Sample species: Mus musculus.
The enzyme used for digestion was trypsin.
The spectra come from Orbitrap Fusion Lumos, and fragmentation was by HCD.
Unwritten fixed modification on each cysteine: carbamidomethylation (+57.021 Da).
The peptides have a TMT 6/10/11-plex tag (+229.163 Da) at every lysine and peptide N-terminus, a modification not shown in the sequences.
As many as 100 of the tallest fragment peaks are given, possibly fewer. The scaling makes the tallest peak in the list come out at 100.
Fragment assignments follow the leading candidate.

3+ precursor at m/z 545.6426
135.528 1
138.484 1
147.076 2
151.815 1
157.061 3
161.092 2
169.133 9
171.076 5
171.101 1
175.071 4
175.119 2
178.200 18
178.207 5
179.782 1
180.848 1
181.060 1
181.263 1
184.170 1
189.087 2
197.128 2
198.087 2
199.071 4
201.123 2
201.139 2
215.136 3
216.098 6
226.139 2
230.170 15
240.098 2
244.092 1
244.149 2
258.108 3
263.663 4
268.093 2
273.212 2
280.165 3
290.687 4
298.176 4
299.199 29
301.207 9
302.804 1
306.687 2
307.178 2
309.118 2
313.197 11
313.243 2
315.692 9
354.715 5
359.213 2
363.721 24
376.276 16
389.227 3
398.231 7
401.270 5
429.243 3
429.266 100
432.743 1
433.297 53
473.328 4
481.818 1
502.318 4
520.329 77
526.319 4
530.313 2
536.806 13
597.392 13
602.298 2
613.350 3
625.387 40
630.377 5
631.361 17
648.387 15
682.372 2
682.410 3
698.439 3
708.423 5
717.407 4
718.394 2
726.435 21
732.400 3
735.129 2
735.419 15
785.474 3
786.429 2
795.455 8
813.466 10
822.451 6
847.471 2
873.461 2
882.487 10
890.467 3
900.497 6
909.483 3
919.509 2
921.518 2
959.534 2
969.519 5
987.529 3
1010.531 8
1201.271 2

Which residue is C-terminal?
Residue: lysine (K).

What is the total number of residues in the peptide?
Its length is 12 residues.

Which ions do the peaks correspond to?
y1 +K = 376.276, y2 +G = 433.297, y3 +S = 520.329, y4 +Q = 648.387, y5 +S = 735.419, y6 +S = 822.451, y7 +S = 909.483, y8 +T = 1010.531, b1 +A = 301.207, b2 +Q = 429.266, b3 +P = 526.319, b4 +V = 625.387, b5 +T = 726.435, b6 +S = 813.466, b7 +S = 900.497, b8 +S = 987.529, y3-H2O = 502.318, y4-H2O = 630.377, y4-NH3 = 631.361, y4-H2O^2 = 315.692, y5-H2O = 717.407, y5-NH3 = 718.394, b5-H2O = 708.423, b6-H2O = 795.455, b7-H2O = 882.487, b8-H2O = 969.519, a1 = 273.212, a2 = 401.270, a4 = 597.392, a5 = 698.439, a6 = 785.474, a8 = 959.534, int(SS-CO) = 147.076, int(SS-H2O) = 157.061, int(TS-CO) = 161.092, int(PV-CO) = 169.133, int(TS-H2O) = 171.076, int(SS) = 175.071, int(TS) = 189.087, int(PV) = 197.128, int(SQ-H2O) = 198.087, int(VT) = 201.123, int(SQ) = 216.098, int(PVT-H2O) = 280.165, int(PVT) = 298.176, tag ion = 230.170

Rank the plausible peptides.
AQPVTSSSQSGK (0.99)

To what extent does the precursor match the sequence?
We calculate m/z 545.6420, so the error is +1.1 ppm.

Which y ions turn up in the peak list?
y1, y2, y3, y4, y5, y6, y7 and y8.

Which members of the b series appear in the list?
b1, b2, b3, b4, b5, b6, b7 and b8.

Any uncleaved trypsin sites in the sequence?
No.